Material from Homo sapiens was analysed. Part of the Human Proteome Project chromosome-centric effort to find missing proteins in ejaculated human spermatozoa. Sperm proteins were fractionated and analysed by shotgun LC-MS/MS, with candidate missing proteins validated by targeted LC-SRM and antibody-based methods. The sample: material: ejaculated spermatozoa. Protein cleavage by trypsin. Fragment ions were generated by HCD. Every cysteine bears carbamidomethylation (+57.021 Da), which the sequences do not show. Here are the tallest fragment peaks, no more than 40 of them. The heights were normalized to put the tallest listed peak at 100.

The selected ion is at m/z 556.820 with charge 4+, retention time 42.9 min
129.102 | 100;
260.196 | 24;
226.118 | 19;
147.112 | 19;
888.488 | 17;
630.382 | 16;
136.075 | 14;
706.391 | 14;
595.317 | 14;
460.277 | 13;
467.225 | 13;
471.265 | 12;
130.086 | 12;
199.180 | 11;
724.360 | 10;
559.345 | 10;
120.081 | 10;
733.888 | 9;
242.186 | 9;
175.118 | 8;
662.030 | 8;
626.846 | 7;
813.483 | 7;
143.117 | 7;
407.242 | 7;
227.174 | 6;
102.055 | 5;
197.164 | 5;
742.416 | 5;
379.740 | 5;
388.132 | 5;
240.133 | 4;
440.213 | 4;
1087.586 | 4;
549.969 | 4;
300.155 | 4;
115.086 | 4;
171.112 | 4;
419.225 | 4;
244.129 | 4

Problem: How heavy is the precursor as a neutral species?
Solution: Evaluating 4 × (m/z − 1.00728) gives 2223.251 Da.

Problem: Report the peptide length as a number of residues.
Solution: The peptide is 20 residues long.

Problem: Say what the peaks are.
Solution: 129.102 y(1)-H2O+; 260.196 y(2)+; 147.112 y(1)+; 630.382 y(6)+; 706.391 y(13)++; 460.277 y(4)+; 471.265 y(13)+++; 130.086 y(1)-NH3+; 559.345 y(5)+; 733.888 b(13)++; 242.186 b(2)+; 626.846 b(11)++; 813.483 b(7)+; 407.242 b(7)++; 102.055 imm. E; 379.740 y(7)++; 440.213 int(PQVD); 1087.586 y(10)+; 300.155 int(VAE)

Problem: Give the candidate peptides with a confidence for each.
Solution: KLKEDKAPQVDVDKAVAELK
Conf.: near certain, 99%
Could also be: none

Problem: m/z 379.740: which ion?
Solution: m/z 379.740 is identified as y(7)++, representing the last 7 residues (KAVAELK), charge 2+.